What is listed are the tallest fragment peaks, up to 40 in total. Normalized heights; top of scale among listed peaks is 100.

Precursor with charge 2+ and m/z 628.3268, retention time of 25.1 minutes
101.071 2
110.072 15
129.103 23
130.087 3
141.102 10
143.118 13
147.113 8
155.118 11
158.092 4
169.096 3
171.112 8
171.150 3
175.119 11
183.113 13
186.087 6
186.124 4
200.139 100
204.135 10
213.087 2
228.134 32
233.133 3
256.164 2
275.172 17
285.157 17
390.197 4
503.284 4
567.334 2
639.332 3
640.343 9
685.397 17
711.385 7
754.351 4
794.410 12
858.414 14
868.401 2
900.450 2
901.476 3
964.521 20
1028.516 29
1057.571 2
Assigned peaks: immonium H 110.072; y1-H2O 129.103; y1-NH3 130.087; IG-CO internal 143.118; y1 147.113; IG internal 171.112; y2-H2O 186.124; a2 200.139; y2 204.135; b2 228.134; y3 275.172; b3 285.157; y4 390.197; y5 503.284; y6 640.343; y7 711.385; y8 858.414; y10-CH4SO 964.521; y10 1028.516
Top candidate: NIGIM[Oxidation]AHIDAGK (99%)
Modified residues: oxidation on M5
Elemental formula: C53H90N16O17S
Calculated mass: 1254.6391 Da
Bonds covered: 10 of 11
Neutral mass: 1254.639 Da

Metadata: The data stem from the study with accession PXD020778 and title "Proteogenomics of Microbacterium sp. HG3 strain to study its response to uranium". Origin (species): Microbacterium sp. Enzymatic digestion was performed using trypsin. MS/MS acquired on Q Exactive HF.